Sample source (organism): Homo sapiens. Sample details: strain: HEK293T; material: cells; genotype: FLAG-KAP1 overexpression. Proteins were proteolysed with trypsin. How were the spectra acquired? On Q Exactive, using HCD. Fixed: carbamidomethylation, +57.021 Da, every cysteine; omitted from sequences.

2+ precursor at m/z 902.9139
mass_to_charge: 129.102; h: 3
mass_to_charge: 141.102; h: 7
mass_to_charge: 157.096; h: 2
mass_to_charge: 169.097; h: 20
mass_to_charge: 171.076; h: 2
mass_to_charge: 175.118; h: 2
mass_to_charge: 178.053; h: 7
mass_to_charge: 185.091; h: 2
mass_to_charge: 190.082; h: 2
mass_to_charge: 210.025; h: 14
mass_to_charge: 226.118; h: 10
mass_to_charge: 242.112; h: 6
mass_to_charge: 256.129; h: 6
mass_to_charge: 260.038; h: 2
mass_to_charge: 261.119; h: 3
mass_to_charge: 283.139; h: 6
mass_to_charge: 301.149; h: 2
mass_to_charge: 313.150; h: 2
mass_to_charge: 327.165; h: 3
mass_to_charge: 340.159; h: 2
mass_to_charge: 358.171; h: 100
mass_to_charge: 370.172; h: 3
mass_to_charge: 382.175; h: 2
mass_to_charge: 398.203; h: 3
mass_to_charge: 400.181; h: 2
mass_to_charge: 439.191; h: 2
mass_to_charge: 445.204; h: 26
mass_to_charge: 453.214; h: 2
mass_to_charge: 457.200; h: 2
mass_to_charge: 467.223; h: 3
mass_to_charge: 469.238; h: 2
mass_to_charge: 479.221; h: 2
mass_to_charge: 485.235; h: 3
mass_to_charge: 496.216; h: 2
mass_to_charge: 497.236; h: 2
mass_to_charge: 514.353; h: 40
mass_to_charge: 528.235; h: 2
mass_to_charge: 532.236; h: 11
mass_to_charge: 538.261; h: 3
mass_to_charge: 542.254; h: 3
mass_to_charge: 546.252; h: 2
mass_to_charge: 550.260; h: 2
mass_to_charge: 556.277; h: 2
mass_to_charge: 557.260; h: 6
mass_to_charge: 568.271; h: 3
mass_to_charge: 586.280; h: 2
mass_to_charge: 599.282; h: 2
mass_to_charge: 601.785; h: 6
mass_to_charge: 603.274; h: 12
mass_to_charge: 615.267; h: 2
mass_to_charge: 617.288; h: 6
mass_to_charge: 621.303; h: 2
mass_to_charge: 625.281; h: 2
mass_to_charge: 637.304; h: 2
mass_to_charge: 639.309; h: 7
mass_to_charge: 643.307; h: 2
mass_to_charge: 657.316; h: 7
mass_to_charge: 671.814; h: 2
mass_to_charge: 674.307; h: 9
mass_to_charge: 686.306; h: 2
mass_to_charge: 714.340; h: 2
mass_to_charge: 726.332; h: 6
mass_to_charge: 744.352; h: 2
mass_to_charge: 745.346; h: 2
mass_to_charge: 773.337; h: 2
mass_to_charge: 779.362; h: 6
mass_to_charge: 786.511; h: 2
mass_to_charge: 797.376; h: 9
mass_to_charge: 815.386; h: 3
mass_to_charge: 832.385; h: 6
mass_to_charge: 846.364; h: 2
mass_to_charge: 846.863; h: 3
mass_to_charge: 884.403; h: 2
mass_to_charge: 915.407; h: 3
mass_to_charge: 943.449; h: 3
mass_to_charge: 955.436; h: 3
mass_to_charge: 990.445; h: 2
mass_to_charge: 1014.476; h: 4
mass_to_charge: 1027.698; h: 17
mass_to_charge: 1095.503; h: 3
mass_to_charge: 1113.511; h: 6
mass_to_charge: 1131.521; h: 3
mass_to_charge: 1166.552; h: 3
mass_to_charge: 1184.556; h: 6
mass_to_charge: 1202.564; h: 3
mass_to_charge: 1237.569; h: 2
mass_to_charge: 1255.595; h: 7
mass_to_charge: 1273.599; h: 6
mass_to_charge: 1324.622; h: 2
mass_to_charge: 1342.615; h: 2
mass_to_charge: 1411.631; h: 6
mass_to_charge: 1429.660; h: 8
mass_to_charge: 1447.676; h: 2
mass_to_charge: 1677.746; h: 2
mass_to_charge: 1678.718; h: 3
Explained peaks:
  190.082 y3 +GGG
  261.119 y4 +A
  358.171 y5 +P
  445.204 y6 +S
  532.236 y7 +S
  603.274 y8 +A
  674.307 y9 +A
  745.346 y10 +A
  832.385 y11 +S
  990.445 y13 +SA
  586.280 b7
  657.316 b8 +A
  744.352 b9 +S
  815.386 b10 +A
  1131.521 b14
  1202.564 b15 +A
  1273.599 b16 +A
  1447.676 b18 +SS
  171.076 b2-H2O
  242.112 b3-H2O
  497.236 b6-H2O
  568.271 b7-H2O
  639.309 b8-H2O
  726.332 b9-H2O
  797.376 b10-H2O
  884.403 b11-H2O
  955.436 b12-H2O
  1113.511 b14-H2O
  1184.556 b15-H2O
  1255.595 b16-H2O
  1342.615 b17-H2O
  1429.660 b18-H2O
  141.102 AP-CO internal
  157.096 PS-CO internal
  169.097 AP internal
  185.091 PS internal
  226.118 PAG internal
  256.129 APS internal
  283.139 PAGG internal
  301.149 SAAA internal
  313.150 SPAG internal
  327.165 APSA internal
  398.203 PSAAA internal
  485.235 PSAAAS internal
Candidates, best first: {"STAPSAAASASASAAASSPAGGG": "99%"}
PTMs: none; Error: -5.7 ppm; Intensity explained: 62%; Bond coverage: 13 of 22; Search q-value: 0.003; Species: Homo sapiens; Measured neutral mass: 1803.813 Da; Specificity: one end was not made by the enzyme